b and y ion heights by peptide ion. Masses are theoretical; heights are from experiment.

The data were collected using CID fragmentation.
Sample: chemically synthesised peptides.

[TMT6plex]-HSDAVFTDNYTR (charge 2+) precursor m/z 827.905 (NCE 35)
367.23 150 b1
439.23 10 y3
454.26 60 b2
494.26 10 b7++
551.77 80 b8++
553.27 920 y4
569.29 1000 b3
608.79 20 b9++
640.33 190 b4
668.30 50 y5
690.33 40 b10++
739.39 330 b5
740.85 90 b11++
769.35 80 y6
886.46 140 b6
916.42 200 y7
987.51 30 b7
1015.48 110 y8
1086.52 950 y9
1102.54 710 b8
1201.55 120 y10
1216.58 50 b9
1288.58 310 y11
1379.64 30 b10
1480.69 40 b11

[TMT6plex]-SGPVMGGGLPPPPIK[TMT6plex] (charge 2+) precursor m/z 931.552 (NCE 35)
317.20 10 b1
374.22 20 b2
376.28 120 y1
489.36 10 y2
570.34 60 b4
586.41 60 y3
683.47 250 y4
701.39 90 b5
758.41 50 b6
773.45 30 y14++
780.52 200 y5
815.43 40 b7
872.45 210 b8
877.57 1000 y6
985.53 870 b9
990.65 30 y7
1047.68 20 y8
1082.59 80 b10
1104.70 20 y9
1161.72 60 y10
1179.64 10 b11
1292.76 40 y11
1486.83 60 b14
1488.88 20 y13
1545.90 10 y14

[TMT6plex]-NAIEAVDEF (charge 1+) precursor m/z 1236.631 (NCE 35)
344.21 10 b1
415.25 120 b2
528.33 190 b3
657.38 450 b4
728.41 520 b5
827.48 520 b6
942.51 1000 b7
1071.55 720 b8

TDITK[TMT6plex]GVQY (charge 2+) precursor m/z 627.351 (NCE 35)
182.08 23 y1
310.14 291 y2
330.17 23 b3
409.21 23 y3
423.25 12 b6++
431.21 140 b4
462.77 93 y6++
466.23 58 y4
472.78 233 b7++
519.31 267 y7++
536.81 1000 b8++
788.47 302 b5
823.49 221 y5
845.49 70 b6
924.54 105 y6
944.56 814 b7
1072.62 12 b8

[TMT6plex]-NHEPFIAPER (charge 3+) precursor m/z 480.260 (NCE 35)
175.12 20 y1
241.14 40 b2++
305.66 290 b3++
344.21 50 b1
354.19 90 b4++
366.71 10 y6++
401.21 100 y3
415.23 1000 y7++
427.72 240 b5++
472.25 150 y4
484.26 10 b6++
519.78 90 b7++
585.34 180 y5
610.31 470 b3
632.83 30 b9++
732.40 40 y6
829.46 160 y7

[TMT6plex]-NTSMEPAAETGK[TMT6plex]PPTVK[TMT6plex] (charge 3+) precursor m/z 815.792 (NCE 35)
344.21 40 b1
376.28 120 y1
385.75 70 y5++
445.26 40 b2
475.34 50 y2
532.29 60 b3
564.38 50 y6++
576.39 80 y3
592.89 80 y7++
643.42 160 y8++
663.33 80 b4
673.44 120 y4
707.94 60 y9++
743.46 30 y10++
770.50 1000 y5
778.97 10 y11++
792.38 320 b5
827.50 370 y12++
838.44 780 b12++
886.97 30 b13++
889.43 10 b6
892.02 60 y13++
957.54 60 y14++
960.47 40 b7
986.02 30 b15++
1001.06 100 y15++
1031.50 50 b8
1035.55 90 b16++
1051.58 100 y16++
1127.76 20 y6
1160.55 100 b9
1184.78 30 y7
1261.59 30 b10
1285.82 20 y8
1318.61 30 b11
1675.87 40 b12

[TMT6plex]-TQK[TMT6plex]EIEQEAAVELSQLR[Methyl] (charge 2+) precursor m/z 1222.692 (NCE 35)
430.28 30 y3
459.28 70 b2
517.31 70 y4
630.39 350 y5
722.91 100 b8++
750.41 40 y13++
758.42 420 b9++
759.44 370 y6
793.94 810 b10++
814.93 10 y14++
816.53 330 b3
843.48 460 b11++
858.50 250 y7
908.00 1000 b12++
929.54 280 y8
945.58 730 b4
964.54 350 b13++
993.56 210 y15++
1000.58 710 y9
1008.06 110 b14++
1057.59 260 y16++
1058.66 520 b5
1072.09 260 b15++
1128.63 220 b16++
1129.62 340 y10
1187.70 770 b6
1257.68 530 y11
1315.76 370 b7
1386.72 430 y12
1444.80 640 b8
1499.81 410 y13
1515.84 330 b9
1586.88 350 b10
1628.85 220 y14
1685.95 340 b11
1814.99 350 b12
1928.07 80 b13
1986.11 120 y15

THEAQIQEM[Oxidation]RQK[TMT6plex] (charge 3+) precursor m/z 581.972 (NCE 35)
239.11 180 b2
368.16 100 b3
376.28 10 y1
404.24 40 y4++
404.70 40 b7++
439.19 20 b4
469.22 30 b8++
504.33 20 y2
532.79 80 y6++
542.74 70 b9++
567.25 60 b5
589.33 30 y7++
653.36 100 y8++
680.34 30 b6
688.88 390 y9++
753.40 1000 y10++
808.39 10 b7
937.44 20 b8

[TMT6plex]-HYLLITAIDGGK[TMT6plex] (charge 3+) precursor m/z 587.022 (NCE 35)
359.72 20 y5++
376.28 80 y1
378.73 30 b4++
395.24 10 y6++
433.30 160 y2
435.28 50 b5++
445.76 20 y7++
485.80 60 b6++
490.32 400 y3
521.32 340 b7++
605.35 410 y4
635.37 1000 b9++
643.38 10 b3
663.88 380 b10++
692.40 160 b11++
718.43 140 y5
756.46 30 b4
789.47 20 y6
869.54 50 b5
890.51 20 y7
970.59 10 b6
1041.63 20 b7

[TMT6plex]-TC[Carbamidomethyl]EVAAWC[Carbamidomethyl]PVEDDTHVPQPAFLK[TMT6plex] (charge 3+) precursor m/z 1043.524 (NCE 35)
376.28 67 y1
489.36 27 y2
491.25 13 b2
515.32 27 y7++
564.85 13 y8++
620.29 53 b3
636.43 40 y3
683.91 40 y10++
707.47 13 y4
719.36 67 b4
741.42 40 y11++
790.40 93 b5
798.93 40 y12++
804.52 213 y5
861.43 160 b6
863.45 13 y13++
932.58 53 y6
961.51 67 y15++
1000.94 560 b15++
1029.63 1000 y7
1047.51 53 b7
1050.47 40 b16++
1128.70 93 y8
1134.57 27 y17++
1163.03 93 b18++
1170.09 27 y18++
1205.61 27 y19++
1207.54 200 b8
1211.55 40 b19++
1247.07 27 b20++
1255.14 13 y20++
1265.76 40 y9
1320.61 40 b21++
1377.15 40 b22++
1399.68 13 y22++
1403.66 67 b10
1532.71 40 b11
1647.73 53 b12
1762.76 80 b13
1863.81 80 b14

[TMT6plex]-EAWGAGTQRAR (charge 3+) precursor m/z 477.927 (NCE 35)
175.12 242 y1
201.63 30 y3++
246.16 151 y2
265.66 40 y4++
316.19 51 y5++
344.70 101 y6++
359.21 202 b1
380.21 101 y7++
402.26 81 y3
408.73 131 y8++
430.25 414 b2
501.77 202 y9++
530.32 91 y4
537.28 758 y10++
593.81 869 b9++
616.33 374 b3
629.33 899 b10++
631.36 71 y5
673.35 1000 b4
688.38 61 y6
744.39 313 b5
759.42 10 y7
801.41 172 b6
816.44 30 y8
902.46 40 b7
1030.52 10 b8

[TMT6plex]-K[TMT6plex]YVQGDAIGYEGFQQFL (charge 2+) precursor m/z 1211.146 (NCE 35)
535.29 20 y4
587.43 120 b1
667.40 120 b8++
682.36 30 y5
695.91 100 b9++
739.38 40 y6
750.49 120 b2
777.44 100 b10++
841.96 380 b11++
849.56 190 b3
868.42 60 y7
870.47 200 b12++
944.01 200 b13++
977.62 250 b4
1008.04 760 b14++
1031.48 30 y8
1034.64 70 b5
1072.06 770 b15++
1088.50 130 y9
1145.60 860 b16++
1149.67 1000 b6
1220.70 230 b7
1272.63 90 y11
1333.79 750 b8
1390.81 180 b9
1444.67 30 y13
1553.87 270 b10
1572.73 20 y14
1682.92 320 b11
1739.94 70 b12
1834.86 10 y16
1887.01 130 b13